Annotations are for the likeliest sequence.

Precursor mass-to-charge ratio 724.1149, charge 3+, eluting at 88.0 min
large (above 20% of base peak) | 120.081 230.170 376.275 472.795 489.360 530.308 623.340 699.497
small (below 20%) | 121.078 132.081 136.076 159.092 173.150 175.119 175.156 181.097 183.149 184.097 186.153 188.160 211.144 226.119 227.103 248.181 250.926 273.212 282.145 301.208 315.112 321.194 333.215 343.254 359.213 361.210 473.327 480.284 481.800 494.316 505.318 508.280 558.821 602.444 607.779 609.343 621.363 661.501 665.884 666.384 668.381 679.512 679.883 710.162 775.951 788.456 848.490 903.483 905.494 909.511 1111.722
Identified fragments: 376.275: y1 | 489.360: y2 | 602.444: y3 | 699.497: y4 | 1111.722: y8 | 359.213: b1 | 472.795: b4++ | 530.308: b5++ | 558.821: b6++ | 623.340: b7++ | 679.883: b8++ | 775.951: b10-H2O++ | 230.170: intact tag
Candidate: [TMT6plex]-ELK[TMT6plex]DN[Deamidated]GELLPILK[TMT6plex]
Posterior probability: 99%
Modified residues: a TMT 6/10/11-plex tag on the N-terminus, a TMT 6/10/11-plex tag on K3, deamidation on N5 and a TMT 6/10/11-plex tag on K13 | Formula: C91[13C]12H175N18[15N]3O28 | Monoisotopic mass: 2169.3229 Da | Intensity explained: 52% | Bonds covered: 10 of 12 | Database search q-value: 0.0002 | Protein match: Glutaredoxin-3 (Glrx3, Q9CQM9) | Taxon: Mus musculus | Neutral mass: 2169.323 Da | Residues the ladder does not order: L2-D4

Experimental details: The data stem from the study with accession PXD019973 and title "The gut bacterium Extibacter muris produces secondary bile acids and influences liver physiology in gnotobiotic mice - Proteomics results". The sample was sourced from Mus musculus. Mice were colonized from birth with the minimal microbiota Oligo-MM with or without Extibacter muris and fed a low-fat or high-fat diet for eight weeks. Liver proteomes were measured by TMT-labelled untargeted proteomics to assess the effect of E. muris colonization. Experimental condition: material: liver. The proteins underwent trypsin digestion. The instrument was Q Exactive HF.